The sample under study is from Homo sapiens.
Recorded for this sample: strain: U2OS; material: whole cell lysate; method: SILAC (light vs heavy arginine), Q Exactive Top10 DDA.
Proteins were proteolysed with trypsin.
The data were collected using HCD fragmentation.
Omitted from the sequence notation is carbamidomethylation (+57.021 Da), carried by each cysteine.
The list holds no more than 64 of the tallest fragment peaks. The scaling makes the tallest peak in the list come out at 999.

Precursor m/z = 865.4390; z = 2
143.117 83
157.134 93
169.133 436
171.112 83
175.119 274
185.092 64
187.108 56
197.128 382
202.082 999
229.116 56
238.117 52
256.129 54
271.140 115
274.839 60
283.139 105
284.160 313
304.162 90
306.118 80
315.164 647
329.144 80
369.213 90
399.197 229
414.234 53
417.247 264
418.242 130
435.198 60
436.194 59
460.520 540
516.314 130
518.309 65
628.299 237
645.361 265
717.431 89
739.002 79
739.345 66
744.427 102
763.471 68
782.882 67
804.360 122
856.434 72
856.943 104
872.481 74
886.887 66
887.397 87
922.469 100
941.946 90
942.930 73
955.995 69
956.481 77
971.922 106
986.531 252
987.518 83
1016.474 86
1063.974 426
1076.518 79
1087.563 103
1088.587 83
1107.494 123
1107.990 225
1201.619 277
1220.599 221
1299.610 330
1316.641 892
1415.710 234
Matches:
1) SNLVDNTNQVEVLQ(+0.98)R | 0.99
Mods: deamidation on Q14
Elemental formula: C71H120N22O28
Calculated mass: 1728.8642 Da
Intensity explained: 47%
Neutral mass: 1728.863 Da
Residues the ladder does not order: S1-N2
Assignments:
143.117 83 unassigned
157.134 93 unassigned
169.133 436 unassigned
171.112 83 unassigned
175.119 274 y1
185.092 64 unassigned
187.108 56 unassigned
197.128 382 unassigned
202.082 999 b2
229.116 56 int. VE
238.117 52 unassigned
256.129 54 unassigned
271.140 115 unassigned
274.839 60 unassigned
283.139 105 unassigned
284.160 313 unassigned
304.162 90 y2
306.118 80 unassigned
315.164 647 b3
329.144 80 int. VDN
369.213 90 unassigned
399.197 229 unassigned
414.234 53 b4
417.247 264 y3
418.242 130 unassigned
435.198 60 unassigned
436.194 59 unassigned
460.520 540 unassigned
516.314 130 y4
518.309 65 unassigned
628.299 237 unassigned
645.361 265 y5
717.431 89 unassigned
739.002 79 unassigned
739.345 66 unassigned
744.427 102 y6
763.471 68 unassigned
782.882 67 unassigned
804.360 122 unassigned
856.434 72 prec-18^2+
856.943 104 prec-18^2+ M+1
872.481 74 y7
886.887 66 unassigned
887.397 87 unassigned
922.469 100 unassigned
941.946 90 unassigned
942.930 73 unassigned
955.995 69 unassigned
956.481 77 unassigned
971.922 106 unassigned
986.531 252 y8
987.518 83 unassigned
1016.474 86 unassigned
1063.974 426 unassigned
1076.518 79 unassigned
1087.563 103 y9
1088.587 83 unassigned
1107.494 123 unassigned
1107.990 225 unassigned
1201.619 277 y10
1220.599 221 unassigned
1299.610 330 y11-17
1316.641 892 y11
1415.710 234 y12